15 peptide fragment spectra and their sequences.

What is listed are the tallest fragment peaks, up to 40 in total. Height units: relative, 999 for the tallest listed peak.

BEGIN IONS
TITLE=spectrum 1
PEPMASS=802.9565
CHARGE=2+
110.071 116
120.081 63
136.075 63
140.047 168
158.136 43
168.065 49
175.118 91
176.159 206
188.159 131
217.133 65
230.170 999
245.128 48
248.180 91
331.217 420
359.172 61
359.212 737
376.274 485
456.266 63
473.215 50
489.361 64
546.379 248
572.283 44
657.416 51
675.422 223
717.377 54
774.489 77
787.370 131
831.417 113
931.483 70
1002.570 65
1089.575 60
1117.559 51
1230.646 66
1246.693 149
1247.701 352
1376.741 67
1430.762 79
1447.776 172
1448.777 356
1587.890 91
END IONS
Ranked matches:
1) (tmt)-EPFNNVEGLK(tmt)	0.99
Molecular formula: C67[13C]8H119N15[15N]2O21
Theoretical neutral mass: 1603.8976 Da
Peak annotations: {"F immonium": 120.081, "internal PF-CO": 217.133, "whole tag": 230.170, "internal PF": 245.128, "a1": 331.217, "internal PFN": 359.172, "b1": 359.212, "y1": 376.274, "b2": 456.266, "internal PFNN": 473.215, "y2": 489.361, "y3": 546.379, "internal PFNNV": 572.283, "y4-H2O": 657.416, "y4": 675.422, "b4": 717.377, "y5": 774.489, "b5": 831.417, "y7": 1002.570, "y9": 1246.693}

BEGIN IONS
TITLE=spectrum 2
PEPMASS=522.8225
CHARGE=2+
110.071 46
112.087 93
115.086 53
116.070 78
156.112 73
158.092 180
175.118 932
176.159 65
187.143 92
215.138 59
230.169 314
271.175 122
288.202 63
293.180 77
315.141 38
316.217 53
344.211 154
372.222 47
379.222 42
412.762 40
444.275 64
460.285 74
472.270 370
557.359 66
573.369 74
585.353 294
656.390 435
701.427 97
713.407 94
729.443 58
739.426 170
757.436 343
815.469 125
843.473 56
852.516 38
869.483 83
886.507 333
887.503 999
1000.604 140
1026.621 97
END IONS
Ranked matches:
1) (tmt)-NQLATLR	0.99
Molecular formula: C42[13C]4H82N13[15N]O13
Theoretical neutral mass: 1043.6290 Da
Peak annotations: {"R-NH3 immonium": 112.087, "y1-NH3": 158.092, "y1": 175.118, "internal TL-CO": 187.143, "internal TL": 215.138, "whole tag": 230.169, "y2-NH3": 271.175, "y2": 288.202, "a1": 316.217, "b1": 344.211, "y3-NH3": 372.222, "a2": 444.275, "y4": 460.285, "b2": 472.270, "a3": 557.359, "y5": 573.369, "b3": 585.353, "b4": 656.390, "y6": 701.427, "a5": 729.443, "b5-H2O": 739.426, "b5": 757.436, "b6-H2O": 852.516}

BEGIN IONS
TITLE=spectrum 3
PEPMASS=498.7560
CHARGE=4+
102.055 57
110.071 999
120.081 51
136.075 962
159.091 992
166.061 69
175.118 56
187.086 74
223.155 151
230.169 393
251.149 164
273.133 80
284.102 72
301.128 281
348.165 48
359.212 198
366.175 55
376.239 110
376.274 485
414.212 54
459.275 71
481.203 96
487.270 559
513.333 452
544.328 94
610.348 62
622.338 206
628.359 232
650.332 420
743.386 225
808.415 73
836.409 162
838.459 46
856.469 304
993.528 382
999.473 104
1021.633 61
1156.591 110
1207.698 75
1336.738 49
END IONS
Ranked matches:
1) (tmt)-EQYWYHLDDHK(tmt)	0.99
Molecular formula: C87[13C]8H132N20[15N]2O25
Theoretical neutral mass: 1990.9943 Da
Peak annotations: {"E immonium": 102.055, "H immonium": 110.071, "Y immonium": 136.075, "W immonium": 159.091, "internal HL-CO": 223.155, "whole tag": 230.169, "internal HL": 251.149, "internal YH-CO": 273.133, "internal YH": 301.128, "b1": 359.212, "internal HLD": 366.175, "y1": 376.274, "internal YHL": 414.212, "a2": 459.275, "internal HLDD": 481.203, "b2": 487.270, "y2": 513.333, "y3-H2O": 610.348, "a3": 622.338, "y3": 628.359, "b3": 650.332, "y4": 743.386, "a4": 808.415, "b4": 836.409, "y5-H2O": 838.459, "y5": 856.469, "y6": 993.528, "b5": 999.473, "y7": 1156.591}

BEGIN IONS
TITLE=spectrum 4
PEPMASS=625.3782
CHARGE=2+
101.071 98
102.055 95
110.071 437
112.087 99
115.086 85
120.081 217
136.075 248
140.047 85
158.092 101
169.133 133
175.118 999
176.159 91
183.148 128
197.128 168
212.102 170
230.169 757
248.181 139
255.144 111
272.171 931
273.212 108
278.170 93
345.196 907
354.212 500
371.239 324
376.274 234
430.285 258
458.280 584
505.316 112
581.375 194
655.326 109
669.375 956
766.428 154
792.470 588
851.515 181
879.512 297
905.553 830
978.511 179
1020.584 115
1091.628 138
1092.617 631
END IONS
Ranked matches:
1) (tmt)-DLPNPIPVR	0.99
Molecular formula: C54[13C]4H97N14[15N]O15
Theoretical neutral mass: 1248.7393 Da
Peak annotations: {"R-NH3 immonium": 112.087, "y1-NH3": 158.092, "internal PV-CO": 169.133, "y1": 175.118, "internal PV": 197.128, "internal PN": 212.102, "whole tag": 230.169, "b1": 345.196, "y3-NH3": 354.212, "y3": 371.239, "a2": 430.285, "b2": 458.280, "y5": 581.375, "b4": 669.375, "b5": 766.428, "y7": 792.470, "a6": 851.515, "b6": 879.512, "y8": 905.553}

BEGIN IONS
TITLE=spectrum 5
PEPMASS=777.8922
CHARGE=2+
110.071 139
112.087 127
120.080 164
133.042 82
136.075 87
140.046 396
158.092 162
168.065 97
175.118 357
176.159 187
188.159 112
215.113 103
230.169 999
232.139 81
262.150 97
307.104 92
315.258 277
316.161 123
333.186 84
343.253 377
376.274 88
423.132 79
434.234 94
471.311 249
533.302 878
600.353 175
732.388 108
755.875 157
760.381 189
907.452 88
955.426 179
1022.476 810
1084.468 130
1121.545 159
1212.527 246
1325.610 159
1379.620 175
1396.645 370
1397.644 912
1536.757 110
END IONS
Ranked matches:
1) (tmt)-LQEC(cam)FDVTTGR	0.99
Molecular formula: C63[13C]4H108N17[15N]O22S
Theoretical neutral mass: 1553.7711 Da
Peak annotations: {"R-NH3 immonium": 112.087, "F immonium": 120.080, "C(cam) immonium": 133.042, "y1-NH3": 158.092, "y1": 175.118, "y2-NH3": 215.113, "whole tag": 230.169, "y2": 232.139, "a1": 315.258, "y3-NH3": 316.161, "y3": 333.186, "b1": 343.253, "internal C(cam)FD": 423.132, "y4": 434.234, "b2": 471.311, "y5": 533.302, "b3": 600.353, "a4": 732.388, "b4": 760.381, "b5": 907.452, "y8": 955.426, "b6": 1022.476, "y9": 1084.468, "b7": 1121.545, "y10": 1212.527}

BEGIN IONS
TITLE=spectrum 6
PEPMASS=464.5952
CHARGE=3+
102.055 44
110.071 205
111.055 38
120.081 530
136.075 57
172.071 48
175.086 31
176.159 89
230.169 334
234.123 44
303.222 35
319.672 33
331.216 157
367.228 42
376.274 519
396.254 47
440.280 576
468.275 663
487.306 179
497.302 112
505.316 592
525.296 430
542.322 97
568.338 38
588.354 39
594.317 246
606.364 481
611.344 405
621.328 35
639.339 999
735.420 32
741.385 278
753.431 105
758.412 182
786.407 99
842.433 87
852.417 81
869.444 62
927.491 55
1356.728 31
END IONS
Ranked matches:
1) (tmt)-THGNFTEK(tmt)	0.99
Molecular formula: C56[13C]8H100N14[15N]2O18
Theoretical neutral mass: 1390.7611 Da
Peak annotations: {"E immonium": 102.055, "H immonium": 110.071, "F immonium": 120.081, "internal GN": 172.071, "whole tag": 230.169, "a1": 303.222, "b1": 331.216, "y1": 376.274, "a2": 440.280, "b2": 468.275, "y2-H2O": 487.306, "a3": 497.302, "y2": 505.316, "b3": 525.296, "y3-H2O": 588.354, "y3": 606.364, "a4": 611.344, "b4-H2O": 621.328, "b4": 639.339, "y4-H2O": 735.420, "y4": 753.431, "a5": 758.412, "b5": 786.407, "b6-H2O": 869.444}

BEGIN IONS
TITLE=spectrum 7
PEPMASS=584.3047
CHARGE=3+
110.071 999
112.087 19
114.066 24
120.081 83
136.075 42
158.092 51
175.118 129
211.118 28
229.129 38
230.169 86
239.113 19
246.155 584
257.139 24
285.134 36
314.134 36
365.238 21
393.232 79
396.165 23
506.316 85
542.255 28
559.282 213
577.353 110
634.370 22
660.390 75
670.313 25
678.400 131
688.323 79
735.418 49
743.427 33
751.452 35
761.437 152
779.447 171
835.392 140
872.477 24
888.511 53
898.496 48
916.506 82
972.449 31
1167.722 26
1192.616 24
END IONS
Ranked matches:
1) (tmt)-YLATTHFEPTDAR	0.99
Molecular formula: C76[13C]4H120N19[15N]O24
Theoretical neutral mass: 1749.8889 Da
Peak annotations: {"H immonium": 110.071, "R-NH3 immonium": 112.087, "F immonium": 120.081, "Y immonium": 136.075, "y1-NH3": 158.092, "y1": 175.118, "internal TH-CO": 211.118, "y2-NH3": 229.129, "whole tag": 230.169, "internal TH": 239.113, "y2": 246.155, "internal HF-CO": 257.139, "internal HF": 285.134, "internal PTD": 314.134, "a1": 365.238, "b1": 393.232, "b2": 506.316, "y5-NH3": 542.255, "y5": 559.282, "b3": 577.353, "b4-H2O": 660.390, "y6-H2O": 670.313, "b4": 678.400, "y6": 688.323, "a5": 751.452, "b5-H2O": 761.437, "b5": 779.447, "y7": 835.392, "a6": 888.511, "b6-H2O": 898.496, "b6": 916.506, "y8": 972.449, "b8": 1192.616}

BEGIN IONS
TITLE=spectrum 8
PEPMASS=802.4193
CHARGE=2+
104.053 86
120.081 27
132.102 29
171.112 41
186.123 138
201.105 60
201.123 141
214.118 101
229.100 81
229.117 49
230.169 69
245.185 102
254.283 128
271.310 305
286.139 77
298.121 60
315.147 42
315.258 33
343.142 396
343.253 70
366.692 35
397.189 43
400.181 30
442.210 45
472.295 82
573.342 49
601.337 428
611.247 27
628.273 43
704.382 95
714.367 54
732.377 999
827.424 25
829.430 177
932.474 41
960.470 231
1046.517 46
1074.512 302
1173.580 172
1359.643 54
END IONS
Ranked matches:
1) (tmt)-IEEMPMNVADLI	0.99
Molecular formula: C67[13C]4H119N14[15N]O22S2
Theoretical neutral mass: 1602.8200 Da
Peak annotations: {"M immonium": 104.053, "y1": 132.102, "internal VA": 171.112, "internal NV-CO": 186.123, "internal MP-CO": 201.105, "internal DL-CO": 201.123, "internal NV": 214.118, "internal MP": 229.100, "internal DL": 229.117, "whole tag": 230.169, "y2": 245.185, "internal VAD": 286.139, "a1": 315.258, "internal PMN": 343.142, "b1": 343.253, "internal NVAD": 400.181, "internal PMNV": 442.210, "b2": 472.295, "a3": 573.342, "b3": 601.337, "internal PMNVAD": 628.273, "a4": 704.382, "b4-H2O": 714.367, "b4": 732.377, "b5": 829.430, "a6": 932.474, "b6": 960.470, "a7": 1046.517, "b7": 1074.512, "b8": 1173.580, "b10": 1359.643}

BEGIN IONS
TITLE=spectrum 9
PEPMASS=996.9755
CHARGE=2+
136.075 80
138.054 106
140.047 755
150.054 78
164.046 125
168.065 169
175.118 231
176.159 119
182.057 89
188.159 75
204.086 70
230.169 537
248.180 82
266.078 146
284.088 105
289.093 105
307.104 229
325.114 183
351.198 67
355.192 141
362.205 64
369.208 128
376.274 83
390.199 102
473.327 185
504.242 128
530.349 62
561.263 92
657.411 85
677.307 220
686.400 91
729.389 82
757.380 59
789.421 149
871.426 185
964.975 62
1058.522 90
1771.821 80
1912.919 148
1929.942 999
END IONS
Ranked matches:
1) (tmt)-C(cam)NGPVNPGDM(ox)ALFAER	0.90
Molecular formula: C81[13C]4H134N23[15N]O27S2
Theoretical neutral mass: 1991.9396 Da
Peak annotations: {"y1": 175.118, "whole tag": 230.169, "a1": 362.205, "b1": 390.199, "b2": 504.242, "b3": 561.263, "a5": 729.389, "b5": 757.380, "y7-CH4SO": 789.421, "b6": 871.426, "precursor-CH4SO²⁺": 964.975, "y10-CH4SO": 1058.522}

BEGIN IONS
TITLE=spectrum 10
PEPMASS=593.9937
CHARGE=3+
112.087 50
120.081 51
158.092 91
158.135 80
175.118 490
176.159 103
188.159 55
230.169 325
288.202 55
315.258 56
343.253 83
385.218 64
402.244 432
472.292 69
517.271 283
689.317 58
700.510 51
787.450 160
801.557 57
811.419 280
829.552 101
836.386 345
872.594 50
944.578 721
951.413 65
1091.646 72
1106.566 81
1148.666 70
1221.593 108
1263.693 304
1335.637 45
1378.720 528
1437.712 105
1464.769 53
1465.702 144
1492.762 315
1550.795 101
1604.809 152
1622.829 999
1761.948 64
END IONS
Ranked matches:
1) (tmt)-LK(tmt)EDFGDDNIR	0.99
Molecular formula: C72[13C]8H128N18[15N]2O25
Theoretical neutral mass: 1778.9569 Da
Peak annotations: {"R-NH3 immonium": 112.087, "F immonium": 120.081, "y1-NH3": 158.092, "y1": 175.118, "whole tag": 230.169, "y2": 288.202, "a1": 315.258, "b1": 343.253, "y3-NH3": 385.218, "y3": 402.244, "y4": 517.271, "y6": 689.317, "b2": 700.510, "a3": 801.557, "b3": 829.552, "y7": 836.386, "b4": 944.578, "y8": 951.413, "b5": 1091.646, "b6": 1148.666, "b7": 1263.693, "b8": 1378.720, "y10": 1437.712, "a9": 1464.769, "b9": 1492.762}

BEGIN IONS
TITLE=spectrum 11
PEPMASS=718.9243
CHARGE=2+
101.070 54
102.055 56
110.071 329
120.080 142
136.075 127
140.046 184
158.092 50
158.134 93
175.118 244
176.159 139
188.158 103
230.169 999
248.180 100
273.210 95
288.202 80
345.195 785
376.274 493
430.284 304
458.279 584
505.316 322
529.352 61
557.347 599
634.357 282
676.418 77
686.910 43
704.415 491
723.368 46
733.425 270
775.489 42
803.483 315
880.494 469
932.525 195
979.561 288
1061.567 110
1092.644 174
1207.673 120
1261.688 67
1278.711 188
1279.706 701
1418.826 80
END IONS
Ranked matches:
1) (tmt)-DIVFVEEK(tmt)	0.99
Molecular formula: C61[13C]8H111N11[15N]2O19
Theoretical neutral mass: 1435.8328 Da
Peak annotations: {"E immonium": 102.055, "F immonium": 120.080, "whole tag": 230.169, "b1": 345.195, "y1": 376.274, "a2": 430.284, "b2": 458.279, "y2": 505.316, "a3": 529.352, "b3": 557.347, "y3": 634.357, "a4": 676.418, "b4": 704.415, "y4": 733.425, "a5": 775.489, "b5": 803.483, "y5": 880.494, "b6": 932.525, "y6": 979.561, "b7": 1061.567, "y7": 1092.644}

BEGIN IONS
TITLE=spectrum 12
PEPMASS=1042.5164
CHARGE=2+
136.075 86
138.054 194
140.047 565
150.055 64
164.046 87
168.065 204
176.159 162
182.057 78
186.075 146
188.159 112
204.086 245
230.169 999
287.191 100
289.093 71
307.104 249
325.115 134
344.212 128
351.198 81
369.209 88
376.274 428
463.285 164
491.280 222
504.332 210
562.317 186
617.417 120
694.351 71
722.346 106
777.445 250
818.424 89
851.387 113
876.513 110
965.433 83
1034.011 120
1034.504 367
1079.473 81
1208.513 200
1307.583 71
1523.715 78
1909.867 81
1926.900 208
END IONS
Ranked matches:
1) (tmt)-GGFAC(cam)ENNEVC(cam)LQK(tmt)	0.99
Molecular formula: C82[13C]8H144N22[15N]2O28S2
Theoretical neutral mass: 2083.0232 Da
Peak annotations: {"whole tag": 230.169, "b1": 287.191, "b2": 344.212, "y1": 376.274, "a3": 463.285, "b3": 491.280, "y2": 504.332, "b4": 562.317, "y3": 617.417, "a5": 694.351, "b5": 722.346, "y4": 777.445, "b6": 851.387, "y5": 876.513, "b7": 965.433, "precursor-NH3²⁺": 1034.011, "b8": 1079.473, "b9": 1208.513, "b10": 1307.583}

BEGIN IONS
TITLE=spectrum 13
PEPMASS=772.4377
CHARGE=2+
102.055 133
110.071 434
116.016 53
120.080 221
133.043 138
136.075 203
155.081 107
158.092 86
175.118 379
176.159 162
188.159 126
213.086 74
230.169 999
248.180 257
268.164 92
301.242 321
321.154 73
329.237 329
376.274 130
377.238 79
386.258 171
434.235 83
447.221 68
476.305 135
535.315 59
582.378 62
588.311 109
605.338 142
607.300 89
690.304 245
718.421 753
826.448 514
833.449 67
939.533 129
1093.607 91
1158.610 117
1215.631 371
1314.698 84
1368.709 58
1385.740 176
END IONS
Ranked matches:
1) (tmt)-VGPVEDLPGIYR	0.99
Molecular formula: C68[13C]4H115N16[15N]O20
Theoretical neutral mass: 1542.8609 Da
Peak annotations: {"E immonium": 102.055, "Y immonium": 136.075, "internal GP": 155.081, "y1-NH3": 158.092, "y1": 175.118, "whole tag": 230.169, "internal LPG": 268.164, "a1": 301.242, "y2-NH3": 321.154, "b1": 329.237, "b2": 386.258, "y3-NH3": 434.235, "b4": 582.378, "y5-NH3": 588.311, "y5": 605.338, "y6": 718.421, "b6": 826.448, "y7": 833.449, "b7": 939.533, "b9": 1093.607, "y10": 1158.610, "y11": 1215.631}

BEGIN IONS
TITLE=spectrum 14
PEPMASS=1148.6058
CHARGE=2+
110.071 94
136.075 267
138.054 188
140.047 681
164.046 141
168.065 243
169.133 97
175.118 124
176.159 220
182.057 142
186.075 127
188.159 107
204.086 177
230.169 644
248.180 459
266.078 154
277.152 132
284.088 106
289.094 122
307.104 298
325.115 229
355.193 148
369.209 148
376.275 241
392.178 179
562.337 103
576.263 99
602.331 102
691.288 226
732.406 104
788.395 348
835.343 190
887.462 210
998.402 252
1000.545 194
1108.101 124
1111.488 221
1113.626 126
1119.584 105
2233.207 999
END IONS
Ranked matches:
1) (tmt)-GVSEADVIISSGGVSM(ox)GEK(tmt)	0.90
Molecular formula: C91[13C]8H168N22[15N]2O35S
Theoretical neutral mass: 2295.2034 Da
Peak annotations: {"whole tag": 230.169, "y1": 376.275, "y3": 562.337, "b4": 602.331, "y5-CH4SO": 732.406, "b6": 788.395, "b7": 887.462, "b8": 1000.545, "b9": 1113.626, "y10-CH4SO": 1119.584}

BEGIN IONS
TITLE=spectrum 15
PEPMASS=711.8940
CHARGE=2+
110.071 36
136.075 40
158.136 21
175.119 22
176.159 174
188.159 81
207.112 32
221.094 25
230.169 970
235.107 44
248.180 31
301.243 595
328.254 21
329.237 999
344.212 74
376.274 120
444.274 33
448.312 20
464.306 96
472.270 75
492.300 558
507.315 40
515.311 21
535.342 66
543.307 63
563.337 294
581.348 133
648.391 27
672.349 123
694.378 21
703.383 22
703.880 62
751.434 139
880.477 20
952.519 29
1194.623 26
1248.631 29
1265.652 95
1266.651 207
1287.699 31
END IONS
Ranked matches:
1) (tmt)-NQAEPFMK(tmt)	0.90
Molecular formula: C58[13C]8H105N13[15N]2O17S
Theoretical neutral mass: 1421.7743 Da
Peak annotations: {"whole tag": 230.169, "b1": 344.212, "y1": 376.274, "a2": 444.274, "b2": 472.270, "y2": 507.315, "a3": 515.311, "b3": 543.307, "b4": 672.349, "precursor-NH3²⁺": 703.383, "y4": 751.434, "y5": 880.477}

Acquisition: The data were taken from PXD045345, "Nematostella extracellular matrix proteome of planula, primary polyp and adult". Sample origin: Nematostella vectensis. Protein digestion was performed with trypsin. For these measurements the instrument was Q Exactive.